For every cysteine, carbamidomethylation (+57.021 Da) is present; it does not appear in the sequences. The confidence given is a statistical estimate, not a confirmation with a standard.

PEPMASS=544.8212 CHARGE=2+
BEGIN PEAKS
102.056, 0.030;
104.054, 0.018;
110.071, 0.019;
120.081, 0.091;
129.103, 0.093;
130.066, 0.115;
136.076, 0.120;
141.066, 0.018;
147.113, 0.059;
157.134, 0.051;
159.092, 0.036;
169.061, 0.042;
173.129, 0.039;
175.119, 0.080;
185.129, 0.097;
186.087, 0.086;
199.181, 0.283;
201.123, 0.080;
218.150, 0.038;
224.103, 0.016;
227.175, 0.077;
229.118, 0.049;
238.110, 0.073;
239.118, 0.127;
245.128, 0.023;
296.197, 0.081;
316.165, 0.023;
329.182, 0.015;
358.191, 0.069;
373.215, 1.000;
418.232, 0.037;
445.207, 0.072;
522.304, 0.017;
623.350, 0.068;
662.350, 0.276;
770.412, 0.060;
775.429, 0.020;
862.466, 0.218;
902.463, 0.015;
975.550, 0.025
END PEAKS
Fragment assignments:
| m/z | ion |
|---|---|
| 147.11 | y1 +K |
| 218.15 | y2 +A |
| 418.23 | y4 +AE |
| 662.35 | y6 +PF |
| 775.43 | y7 +L |
| 862.47 | y8 +S |
| 975.55 | y9 +L |
| 227.18 | b2 +IL |
| 129.10 | y1-H2O |
| 201.12 | y2-NH3 |
| 329.18 | y3-H2O |
| 296.20 | b3-H2O |
| 199.18 | a2 |
| 316.17 | int. PFA |
| 445.21 | int. PFAE |
| 102.06 | imm. E |
| 120.08 | imm. F |
Putative IDs:
1. ILSLPFAEAK (confident, 99%)
Formula: C52H85N11O14; Monoisotopic mass: 1087.6277 Da; Explained intensity: 40%; Bond coverage: 7 of 9; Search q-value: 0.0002; Taxon: Trypanosoma brucei; Precursor neutral mass: 1087.628 Da

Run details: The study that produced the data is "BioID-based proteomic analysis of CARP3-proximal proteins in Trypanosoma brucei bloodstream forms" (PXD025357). Material from Trypanosoma brucei was analysed. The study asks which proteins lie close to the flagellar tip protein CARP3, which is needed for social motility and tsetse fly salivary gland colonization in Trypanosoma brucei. Conditions of this sample: material: cells; time: bloodstream form. Digestion was done with trypsin. Instrument = Q Exactive. Fragment m/z values are singly charged equivalents where a charge could be assigned, and as recorded otherwise.